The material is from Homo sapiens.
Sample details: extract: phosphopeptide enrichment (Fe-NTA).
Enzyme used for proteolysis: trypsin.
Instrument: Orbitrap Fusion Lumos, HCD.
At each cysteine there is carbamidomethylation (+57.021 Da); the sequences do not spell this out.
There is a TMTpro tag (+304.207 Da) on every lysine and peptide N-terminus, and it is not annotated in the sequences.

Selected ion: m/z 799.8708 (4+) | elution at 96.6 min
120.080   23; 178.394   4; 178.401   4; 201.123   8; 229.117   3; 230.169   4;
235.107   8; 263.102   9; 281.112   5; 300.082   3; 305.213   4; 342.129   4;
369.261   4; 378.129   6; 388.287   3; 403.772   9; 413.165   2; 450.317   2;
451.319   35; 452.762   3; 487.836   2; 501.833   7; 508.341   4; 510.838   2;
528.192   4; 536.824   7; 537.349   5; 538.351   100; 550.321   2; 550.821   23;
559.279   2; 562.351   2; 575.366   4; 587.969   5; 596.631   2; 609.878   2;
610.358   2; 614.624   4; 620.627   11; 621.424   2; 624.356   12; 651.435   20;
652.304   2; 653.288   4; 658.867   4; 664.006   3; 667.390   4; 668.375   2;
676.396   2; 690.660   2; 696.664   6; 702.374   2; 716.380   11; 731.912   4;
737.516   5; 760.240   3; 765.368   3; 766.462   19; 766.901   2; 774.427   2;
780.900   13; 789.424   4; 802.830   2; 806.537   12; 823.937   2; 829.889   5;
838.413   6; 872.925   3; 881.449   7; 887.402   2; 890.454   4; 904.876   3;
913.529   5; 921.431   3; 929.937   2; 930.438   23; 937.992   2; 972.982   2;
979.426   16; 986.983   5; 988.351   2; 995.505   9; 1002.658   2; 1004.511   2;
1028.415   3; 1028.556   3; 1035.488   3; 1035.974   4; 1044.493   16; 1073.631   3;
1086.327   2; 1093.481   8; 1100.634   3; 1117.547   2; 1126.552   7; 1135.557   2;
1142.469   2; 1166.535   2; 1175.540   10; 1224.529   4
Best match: KS[Phospho]PVFS[Phospho]DEDS[Phospho]DLDFDISK, almost certain, 99%
Mods: phosphorylation on S2, phosphorylation on S6 and phosphorylation on S10
Molecular formula: C113[13C]21H212N23[15N]6O53P3
Mass error: +0.5 ppm
Matched intensity: 63%
Bond coverage: 14 of 17
Protein's organism: Homo sapiens
Order not shown by the fragments: P3-V4, S6-D7, S10-D11
Matched peaks: 120.080 (imm F), 201.123 (internal-IS), 229.117 (internal-DL), 235.107 (internal-DF-CO), 263.102 (internal-DF), 305.213 (tag ion), 369.261 (b1++), 378.129 (internal-DFD), 403.772 (b2-H3PO4++), 451.319 (y1+), 452.762 (b2++), 501.833 (b4-H3PO4++), 538.351 (y2+), 550.821 (b4++), 575.366 (b5-H3PO4++), 624.356 (b5++), 651.435 (y3+), 658.867 (b6-H3PO4++), 716.380 (b7-H3PO4++), 737.516 (b1+), 765.368 (b7++), 766.462 (y4+), 780.900 (b8-H3PO4++), 806.537 (b2-H3PO4+), 829.889 (b8++), 838.413 (b9-H3PO4++), 887.402 (b9++), 913.529 (y5+), 979.426 (b11-H3PO4++), 1002.658 (b4-H3PO4+), 1028.415 (b11++), 1028.556 (y6+), 1035.974 (b12-H3PO4++), 1093.481 (b13-H3PO4++), 1100.634 (b4+), 1142.469 (b13++), 1224.529 (b15-H3PO4++)